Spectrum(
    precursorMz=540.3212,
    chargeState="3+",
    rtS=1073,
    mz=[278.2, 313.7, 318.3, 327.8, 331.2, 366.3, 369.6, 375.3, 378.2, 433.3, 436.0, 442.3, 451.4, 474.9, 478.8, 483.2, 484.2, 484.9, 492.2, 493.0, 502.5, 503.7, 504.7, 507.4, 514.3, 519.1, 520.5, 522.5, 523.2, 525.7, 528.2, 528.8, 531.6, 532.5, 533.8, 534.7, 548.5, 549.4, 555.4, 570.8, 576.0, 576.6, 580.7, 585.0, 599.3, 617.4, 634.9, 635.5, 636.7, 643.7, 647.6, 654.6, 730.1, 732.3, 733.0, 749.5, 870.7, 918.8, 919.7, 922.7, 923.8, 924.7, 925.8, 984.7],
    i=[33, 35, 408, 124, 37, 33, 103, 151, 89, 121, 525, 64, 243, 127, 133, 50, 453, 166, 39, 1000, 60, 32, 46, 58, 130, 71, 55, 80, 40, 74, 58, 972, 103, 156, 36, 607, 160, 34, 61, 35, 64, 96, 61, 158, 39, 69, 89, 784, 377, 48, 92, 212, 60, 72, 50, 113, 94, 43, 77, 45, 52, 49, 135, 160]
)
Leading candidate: [TMTpro]-HLVTDNPSK[TMTpro] - 0.99
Chemical formula: C59[13C]14H121N15[15N]4O21 | Error: +5.1 ppm | Matched intensity: 56% | Bond coverage: 7 of 8 | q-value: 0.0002 | Source protein: ORC ubiquitin ligase 1 (OBI1, Q5W0B1) | Residues: 143-151 | Observed mass: 1617.942 Da | Residues whose order the peaks leave open: P7-S8
Peak identities: y3^2 = 318.3, b3^2 = 327.8, b4-H2O^2 = 369.6, y4^2 = 375.3, b4^2 = 378.2, b5^2 = 436.0, b1 = 442.3, y1 = 451.4, b6^2 = 493.0, y2-H2O = 520.5, b7-H2O^2 = 532.5, precursor-H2O^3 = 534.7, b2 = 555.4, b8^2 = 585.0, y3 = 635.5, y3 isotope = 636.7, b3 = 654.6, y4 = 749.5, b5 = 870.7, b6 = 984.7

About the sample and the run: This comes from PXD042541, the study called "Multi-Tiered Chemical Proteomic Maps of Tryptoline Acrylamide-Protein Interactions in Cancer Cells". The sample derives from Homo sapiens. The study maps protein targets of stereochemically defined, alkyne-tagged tryptoline acrylamide electrophiles (stereoprobes) in human cancer cells. It combines protein-directed and cysteine-directed activity-based protein profiling of compound-treated cells. Each run appears to combine several compound treatments in one multiplexed sample. Human cancer cells treated with alkynylated stereoprobes; labelled proteins enriched and analysed by multiplexed chemoproteomic LC-MS/MS on Orbitrap Fusion/Eclipse. Cleaved with trypsin. Precursors were fragmented using CID. Fragments were measured at unit resolution, so match them within 0.5 m/z.